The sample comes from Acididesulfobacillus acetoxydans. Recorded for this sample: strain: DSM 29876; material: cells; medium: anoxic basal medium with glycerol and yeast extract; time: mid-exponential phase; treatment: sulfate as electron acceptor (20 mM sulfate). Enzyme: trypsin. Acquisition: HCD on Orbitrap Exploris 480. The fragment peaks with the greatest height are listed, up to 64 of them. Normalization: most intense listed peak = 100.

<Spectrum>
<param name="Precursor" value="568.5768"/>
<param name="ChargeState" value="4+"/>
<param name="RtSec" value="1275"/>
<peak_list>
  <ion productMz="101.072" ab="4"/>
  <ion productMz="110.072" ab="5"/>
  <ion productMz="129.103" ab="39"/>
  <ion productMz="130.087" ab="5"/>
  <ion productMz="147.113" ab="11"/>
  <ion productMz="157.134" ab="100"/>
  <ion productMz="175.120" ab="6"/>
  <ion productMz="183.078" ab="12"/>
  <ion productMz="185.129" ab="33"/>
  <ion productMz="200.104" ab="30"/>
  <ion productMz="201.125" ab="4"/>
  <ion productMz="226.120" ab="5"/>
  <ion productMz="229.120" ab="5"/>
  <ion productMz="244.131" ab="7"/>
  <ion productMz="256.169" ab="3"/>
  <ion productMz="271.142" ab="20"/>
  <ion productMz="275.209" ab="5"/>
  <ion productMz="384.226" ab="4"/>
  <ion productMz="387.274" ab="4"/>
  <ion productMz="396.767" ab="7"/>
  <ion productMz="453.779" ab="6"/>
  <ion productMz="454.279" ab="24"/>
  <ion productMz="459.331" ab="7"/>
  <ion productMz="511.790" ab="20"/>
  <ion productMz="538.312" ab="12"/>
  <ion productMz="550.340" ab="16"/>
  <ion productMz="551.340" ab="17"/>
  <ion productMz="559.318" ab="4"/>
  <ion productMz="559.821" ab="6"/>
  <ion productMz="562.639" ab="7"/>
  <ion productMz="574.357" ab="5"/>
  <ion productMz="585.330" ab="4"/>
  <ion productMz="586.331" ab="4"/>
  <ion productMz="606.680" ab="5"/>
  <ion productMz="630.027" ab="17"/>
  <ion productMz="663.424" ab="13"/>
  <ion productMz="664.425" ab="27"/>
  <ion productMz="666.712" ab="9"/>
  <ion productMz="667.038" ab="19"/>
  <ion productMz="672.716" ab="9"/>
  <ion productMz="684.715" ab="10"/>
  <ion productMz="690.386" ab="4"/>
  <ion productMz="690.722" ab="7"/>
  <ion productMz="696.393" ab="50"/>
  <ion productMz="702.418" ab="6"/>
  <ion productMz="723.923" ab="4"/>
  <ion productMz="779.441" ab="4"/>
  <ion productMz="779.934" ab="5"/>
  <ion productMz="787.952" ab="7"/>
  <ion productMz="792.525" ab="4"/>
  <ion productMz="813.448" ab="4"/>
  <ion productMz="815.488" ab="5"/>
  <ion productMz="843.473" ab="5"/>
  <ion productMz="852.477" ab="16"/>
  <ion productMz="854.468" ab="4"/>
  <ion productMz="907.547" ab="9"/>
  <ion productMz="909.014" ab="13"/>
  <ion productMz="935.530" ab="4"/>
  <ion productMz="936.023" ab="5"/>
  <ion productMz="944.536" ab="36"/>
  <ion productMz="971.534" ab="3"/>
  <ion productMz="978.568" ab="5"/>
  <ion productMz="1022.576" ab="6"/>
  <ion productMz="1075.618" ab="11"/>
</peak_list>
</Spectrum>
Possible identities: no confident match
Observed mass: 2270.278 Da